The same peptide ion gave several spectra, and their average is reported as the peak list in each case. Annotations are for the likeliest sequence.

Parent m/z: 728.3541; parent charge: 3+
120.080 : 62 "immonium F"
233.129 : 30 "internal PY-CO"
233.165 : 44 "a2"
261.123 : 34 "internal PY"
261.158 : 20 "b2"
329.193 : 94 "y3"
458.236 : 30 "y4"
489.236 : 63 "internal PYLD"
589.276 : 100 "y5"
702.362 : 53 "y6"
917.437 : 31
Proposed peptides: {"LFPYLDPFDSASQLMEPGR": "90%"}
Calculated monoisotopic mass: 2182.0405 Da
Share of listed intensity explained: 95%
Cleavages seen: 5 of 18
Source protein: Iduronate 2-sulfatase (IDS, P22304)
Location: 377-395
Order not fixed by the main ion series: L1-F2, P3-Q13, P17-R19

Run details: The sample was prepared from Homo sapiens. The experiment used HCD for fragmentation.